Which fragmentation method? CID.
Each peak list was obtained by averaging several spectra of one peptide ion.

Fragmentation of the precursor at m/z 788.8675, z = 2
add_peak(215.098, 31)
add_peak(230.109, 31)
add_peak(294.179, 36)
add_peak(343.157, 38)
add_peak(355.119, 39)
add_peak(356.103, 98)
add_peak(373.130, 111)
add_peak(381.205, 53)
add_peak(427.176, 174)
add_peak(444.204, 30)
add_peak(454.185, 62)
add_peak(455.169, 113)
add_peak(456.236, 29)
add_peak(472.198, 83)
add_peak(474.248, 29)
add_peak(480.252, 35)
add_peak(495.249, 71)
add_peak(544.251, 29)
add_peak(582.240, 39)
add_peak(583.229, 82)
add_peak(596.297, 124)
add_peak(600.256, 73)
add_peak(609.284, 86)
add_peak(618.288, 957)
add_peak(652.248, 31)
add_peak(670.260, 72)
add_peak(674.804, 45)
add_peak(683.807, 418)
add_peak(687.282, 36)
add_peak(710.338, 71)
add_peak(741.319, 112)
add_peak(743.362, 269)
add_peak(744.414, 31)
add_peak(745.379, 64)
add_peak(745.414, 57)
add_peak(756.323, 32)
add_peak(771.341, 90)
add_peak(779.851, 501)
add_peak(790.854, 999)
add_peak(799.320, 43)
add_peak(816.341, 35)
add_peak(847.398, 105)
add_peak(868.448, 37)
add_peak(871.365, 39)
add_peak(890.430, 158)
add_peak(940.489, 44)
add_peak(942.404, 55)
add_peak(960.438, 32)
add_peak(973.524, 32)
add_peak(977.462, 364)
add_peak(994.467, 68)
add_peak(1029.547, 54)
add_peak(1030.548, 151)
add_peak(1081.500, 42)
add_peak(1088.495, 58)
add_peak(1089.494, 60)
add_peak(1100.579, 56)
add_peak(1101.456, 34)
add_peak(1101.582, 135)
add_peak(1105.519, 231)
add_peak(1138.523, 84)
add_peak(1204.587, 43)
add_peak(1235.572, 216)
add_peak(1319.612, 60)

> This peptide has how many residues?
It contains 13 residues.

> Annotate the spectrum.
381.205: y3 +YAK | 495.249: y4 +N | 596.297: y5 +T | 743.362: y6 +F | 890.430: y7 +F | 977.462: y8 +S | 1105.519: y9 +Q | 1204.587: y10 +V | 1319.612: y11 +D | 373.130: b3 +QED | 472.198: b4 +V | 600.256: b5 +Q | 687.282: b6 +S | 960.438: y8-17 | 1088.495: y9-17 | 544.251: y9-18(2+) | 355.119: b3-18 | 356.103: b3-17 | 454.185: b4-18 | 455.169: b4-17 | 582.240: b5-18 | 583.229: b5-17 | 670.260: b6-17 | 816.341: b7-18 | 230.109: a2 | 444.204: a4 | 779.851: precursor-18(2+) | 343.157: int DVQ | 1089.494: y9-17 13C

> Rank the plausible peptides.
QEDVQSFFTNYAK 99%

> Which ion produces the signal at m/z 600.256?
m/z 600.256 is labelled b5, which refers to the first 5 residues (QEDVQ), charge 1+.